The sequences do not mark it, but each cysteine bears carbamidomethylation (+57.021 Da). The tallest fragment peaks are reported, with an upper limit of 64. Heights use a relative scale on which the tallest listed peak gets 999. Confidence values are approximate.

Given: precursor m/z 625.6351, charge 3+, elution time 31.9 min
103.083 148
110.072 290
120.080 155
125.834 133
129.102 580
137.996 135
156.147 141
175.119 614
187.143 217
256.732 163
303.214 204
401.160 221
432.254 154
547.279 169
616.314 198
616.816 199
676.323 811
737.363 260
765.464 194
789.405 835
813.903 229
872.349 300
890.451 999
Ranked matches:
1. TM(ox)HDSVNALTLEDEKR | confident, 99%
PTMs: oxidation on M2 | Formula: C76H127N23O30S | Backbone bonds with an ion: 10 of 15 | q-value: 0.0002 | Neutral mass: 1873.883 Da | Residues whose order the peaks leave open: T1-M2, H3-N7
Identified fragments:
y7 890.451
y6 789.405
y5 676.323
y1 175.119
b8 872.349
imm H 110.072
y14++ 813.903
b7++ 401.160
y2 303.214
y4 547.279
y3 432.254

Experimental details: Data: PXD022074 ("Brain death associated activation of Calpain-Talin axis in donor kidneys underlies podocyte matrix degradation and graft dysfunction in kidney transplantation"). The specimen is from Homo sapiens. Recorded for this sample: run type: fraction series; material: kidney cortex biopsy, pooled; fraction: gel slice 07. Peptides were generated by digestion with trypsin. Which instrument? Q Exactive HF.